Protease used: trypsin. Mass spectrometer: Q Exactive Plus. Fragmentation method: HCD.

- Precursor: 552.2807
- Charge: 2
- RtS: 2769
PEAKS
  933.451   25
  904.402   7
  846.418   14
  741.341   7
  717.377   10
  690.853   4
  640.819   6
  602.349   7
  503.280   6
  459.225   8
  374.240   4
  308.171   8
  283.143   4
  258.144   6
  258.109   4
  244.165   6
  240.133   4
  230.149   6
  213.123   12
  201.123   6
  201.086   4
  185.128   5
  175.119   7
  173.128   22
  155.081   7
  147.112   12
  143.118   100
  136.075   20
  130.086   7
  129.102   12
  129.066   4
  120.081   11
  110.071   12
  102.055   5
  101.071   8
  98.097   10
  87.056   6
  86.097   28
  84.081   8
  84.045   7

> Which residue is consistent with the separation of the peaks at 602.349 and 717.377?
Subtraction gives 115.028, which matches the residue mass of aspartate (D) (115.027).

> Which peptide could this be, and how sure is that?
[Carbamidomethyl]-LSEDVEQVK, fairly confident, 85%

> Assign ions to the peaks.
- a1, 143.12
- imm L/I, 86.10
- y8, 933.45
- y7, 846.42
- y1-H2O, 129.10
- y1, 147.11
- y6, 717.38
- imm K-NH3, 84.08
- imm Q, 101.07
- y1-NH3, 130.09
- y5, 602.35
- imm E-H2O, 84.05
- y4, 503.28
- a2, 230.15
- b2, 258.14
- imm E, 102.06
- b2-H2O, 240.13
- y3, 374.24
- int EQ, 258.11

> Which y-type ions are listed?
y1, y3, y4, y5, y6, y7 and y8.

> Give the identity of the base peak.
Ion: a1. m/z: 143.118. Corresponds to the first residue (L), charge 1+, minus CO.

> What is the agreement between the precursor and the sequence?
m/z (calc) = 552.2826; error = -3.4 ppm.